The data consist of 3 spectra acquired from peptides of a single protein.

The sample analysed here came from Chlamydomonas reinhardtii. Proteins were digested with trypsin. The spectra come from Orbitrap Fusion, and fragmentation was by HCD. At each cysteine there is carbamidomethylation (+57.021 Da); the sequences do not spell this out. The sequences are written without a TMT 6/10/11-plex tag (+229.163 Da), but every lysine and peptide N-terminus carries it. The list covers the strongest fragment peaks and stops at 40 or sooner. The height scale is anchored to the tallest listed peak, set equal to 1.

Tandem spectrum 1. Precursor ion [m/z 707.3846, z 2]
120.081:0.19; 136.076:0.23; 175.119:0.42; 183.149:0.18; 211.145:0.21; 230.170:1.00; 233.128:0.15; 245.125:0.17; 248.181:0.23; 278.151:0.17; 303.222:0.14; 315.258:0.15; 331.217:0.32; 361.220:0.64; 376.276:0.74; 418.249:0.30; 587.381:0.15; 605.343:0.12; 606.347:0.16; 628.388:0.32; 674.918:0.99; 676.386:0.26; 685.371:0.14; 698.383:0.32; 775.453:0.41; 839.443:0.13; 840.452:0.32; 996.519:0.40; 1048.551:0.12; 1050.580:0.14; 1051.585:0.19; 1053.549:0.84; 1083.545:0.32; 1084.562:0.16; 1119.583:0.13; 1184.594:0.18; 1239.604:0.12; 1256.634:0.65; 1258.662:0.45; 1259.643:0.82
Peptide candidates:
1. TSPLFYDVSR 0.99
Ions assigned:
- imm F, 120.081
- imm Y, 136.076
- y1, 175.119
- cleaved tag, 230.170
- y2-NH3, 245.125
- a1, 303.222
- b1, 331.217
- y3, 361.220
- b2, 418.249
- b4, 628.388
- precursor-H2O++, 698.383
- b5, 775.453
- y8, 996.519
- b7, 1053.549
- y9, 1083.545

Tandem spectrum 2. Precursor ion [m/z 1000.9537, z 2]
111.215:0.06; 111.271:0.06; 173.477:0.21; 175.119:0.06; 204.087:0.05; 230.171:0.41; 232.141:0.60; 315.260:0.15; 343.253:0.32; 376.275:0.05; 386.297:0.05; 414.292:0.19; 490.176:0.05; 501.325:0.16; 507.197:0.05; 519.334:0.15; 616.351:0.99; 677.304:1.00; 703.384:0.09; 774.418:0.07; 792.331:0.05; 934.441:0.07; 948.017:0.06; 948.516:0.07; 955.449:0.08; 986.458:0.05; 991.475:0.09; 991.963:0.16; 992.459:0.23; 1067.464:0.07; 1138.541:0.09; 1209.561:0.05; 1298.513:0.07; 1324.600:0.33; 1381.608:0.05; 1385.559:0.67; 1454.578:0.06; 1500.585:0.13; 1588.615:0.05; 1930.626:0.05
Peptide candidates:
1. LASN[Deamidated]SACGFADGLCDGR 0.99
Ions assigned:
- y1, 175.119
- cleaved tag, 230.171
- y2, 232.141
- a1, 315.260
- b1, 343.253
- a2, 386.297
- b2, 414.292
- y4-NH3, 490.176
- b3, 501.325
- y4, 507.197
- b4, 616.351
- y6, 677.304
- b5, 703.384
- b6, 774.418
- y7, 792.331
- b7, 934.441
- b8, 991.475
- precursor-H2O++, 991.963
- precursor-H2O++ isotope, 992.459
- y10, 1067.464
- b9, 1138.541
- b10, 1209.561
- y12, 1298.513
- b11, 1324.600
- b12, 1381.608
- y13, 1385.559
- y14, 1500.585

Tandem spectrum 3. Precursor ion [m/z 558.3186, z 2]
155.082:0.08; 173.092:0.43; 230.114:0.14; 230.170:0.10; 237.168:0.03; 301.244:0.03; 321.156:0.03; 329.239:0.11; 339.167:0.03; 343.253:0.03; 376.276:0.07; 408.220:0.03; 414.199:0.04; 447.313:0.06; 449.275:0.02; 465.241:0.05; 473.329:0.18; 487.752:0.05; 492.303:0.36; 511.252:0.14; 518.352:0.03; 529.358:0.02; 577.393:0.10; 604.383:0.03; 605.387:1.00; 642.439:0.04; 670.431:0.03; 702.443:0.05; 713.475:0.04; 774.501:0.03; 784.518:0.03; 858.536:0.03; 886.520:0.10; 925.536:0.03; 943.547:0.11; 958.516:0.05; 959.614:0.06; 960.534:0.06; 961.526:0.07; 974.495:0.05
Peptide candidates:
1. VYLPPSGPG 0.99
Ions assigned:
- y2-H2O, 155.082
- y2, 173.092
- y3, 230.114
- cleaved tag, 230.170
- a1, 301.244
- b1, 329.239
- int(PPSG), 339.167
- y5, 414.199
- b2, 492.303
- y6, 511.252
- a3, 577.393
- b3, 605.387
- b4, 702.443
- b6, 886.520
- b7-H2O, 925.536
- b7, 943.547

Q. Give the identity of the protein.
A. Pherophorin domain-containing protein (CHLRE_04g221450v5, A0A2K3DUA6).

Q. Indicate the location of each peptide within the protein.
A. TSPLFYDVSR (158-167), VYLPPSGPG (234-242), LASNSACGFADGLCDGR (710-726).

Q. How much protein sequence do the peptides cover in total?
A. The peptides cover 36 of the 756 residues, i.e. 5%.